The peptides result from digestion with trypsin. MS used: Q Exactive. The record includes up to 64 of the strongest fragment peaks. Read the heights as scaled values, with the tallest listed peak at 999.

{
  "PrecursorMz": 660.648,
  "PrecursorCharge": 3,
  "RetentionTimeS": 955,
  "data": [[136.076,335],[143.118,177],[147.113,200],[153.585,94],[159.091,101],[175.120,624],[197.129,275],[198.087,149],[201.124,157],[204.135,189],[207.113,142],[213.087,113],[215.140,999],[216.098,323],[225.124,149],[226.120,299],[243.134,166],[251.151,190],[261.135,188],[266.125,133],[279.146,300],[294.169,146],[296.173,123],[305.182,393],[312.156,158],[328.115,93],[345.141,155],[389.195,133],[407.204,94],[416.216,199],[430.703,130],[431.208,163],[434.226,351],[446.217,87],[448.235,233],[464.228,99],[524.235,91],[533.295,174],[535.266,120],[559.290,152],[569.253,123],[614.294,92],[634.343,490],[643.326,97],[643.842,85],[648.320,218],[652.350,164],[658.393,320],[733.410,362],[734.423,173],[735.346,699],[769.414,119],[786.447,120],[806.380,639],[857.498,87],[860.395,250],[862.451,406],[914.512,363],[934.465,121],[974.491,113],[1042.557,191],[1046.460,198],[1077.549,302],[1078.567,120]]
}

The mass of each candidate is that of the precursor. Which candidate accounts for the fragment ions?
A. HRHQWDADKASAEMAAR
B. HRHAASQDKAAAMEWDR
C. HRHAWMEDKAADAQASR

It's A: HRHQWDADKASAEMAAR. Tally of matched b and y ions: 11 for A, 2 for B and 2 for C.

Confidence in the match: 99%
Fragment assignments:
m/z 735.346: y7
m/z 806.380: y8
m/z 175.120: y1
m/z 860.395: b6
m/z 448.235: y4
m/z 648.320: y6
m/z 1046.460: b8
m/z 431.208: y4-NH3
m/z 559.290: b4
m/z 294.169: b2
m/z 207.113: b3-H2O++
m/z 430.703: b6++
m/z 934.465: y9
m/z 159.091: immonium W
m/z 614.294: b10-H2O++